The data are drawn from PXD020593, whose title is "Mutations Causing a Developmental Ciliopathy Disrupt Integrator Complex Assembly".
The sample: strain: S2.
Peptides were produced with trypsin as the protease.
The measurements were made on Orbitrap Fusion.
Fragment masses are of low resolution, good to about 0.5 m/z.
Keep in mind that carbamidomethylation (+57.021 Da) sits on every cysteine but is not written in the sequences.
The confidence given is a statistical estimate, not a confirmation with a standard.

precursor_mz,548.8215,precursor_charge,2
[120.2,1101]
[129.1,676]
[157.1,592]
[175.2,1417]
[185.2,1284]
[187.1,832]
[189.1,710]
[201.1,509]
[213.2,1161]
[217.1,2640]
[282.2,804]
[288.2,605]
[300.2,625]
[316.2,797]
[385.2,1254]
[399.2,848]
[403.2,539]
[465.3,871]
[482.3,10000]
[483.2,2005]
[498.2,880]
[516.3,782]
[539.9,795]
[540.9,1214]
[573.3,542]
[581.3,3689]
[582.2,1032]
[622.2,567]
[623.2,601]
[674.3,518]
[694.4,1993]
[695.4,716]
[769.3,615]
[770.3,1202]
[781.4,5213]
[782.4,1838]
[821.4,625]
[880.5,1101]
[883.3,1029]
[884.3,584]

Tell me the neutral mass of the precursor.
(m/z − 1.00728) × 2 = 1095.628 Da.

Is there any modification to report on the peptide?
No, none to report.

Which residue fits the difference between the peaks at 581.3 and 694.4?
A difference of 113.1 is observed; it matches leucine or isoleucine (L/I), residue mass 113.1.

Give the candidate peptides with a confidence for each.
TDVSLVPPIR
Chance of being right: 99%

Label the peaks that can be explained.
y(1)-H2O+ 157.1 | y(1)+ 175.2 | a(2)+ 189.1 | b(2)+ 217.1 | b(3)+ 316.2 | y(3)+ 385.2 | b(4)+ 403.2 | y(4)-NH3+ 465.3 | y(4)+ 482.3 | y(4)+ M+1 483.2 | b(5)-H2O+ or y(9)++ 498.2 | b(5)+ 516.3 | prec-H2O++ 539.9 | y(5)+ 581.3 | y(5)+ M+1 582.2 | y(6)+ 694.4 | y(6)+ M+1 695.4 | y(7)+ 781.4 | y(7)+ M+1 782.4 | y(8)+ 880.5

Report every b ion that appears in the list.
b2, b3, b4 and b5.

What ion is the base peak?
That peak, m/z 482.3, is y(4)+: the last 4 residues (PPIR), charge 1+.

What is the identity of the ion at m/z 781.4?
Ion y(7)+ is the peak at m/z 781.4: the last 7 residues (SLVPPIR), charge 1+.

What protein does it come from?
Methyl-CpG binding domain protein-like, isoform C (MBD-like, A0A0B4KGZ0, Drosophila melanogaster), residues 183 to 192.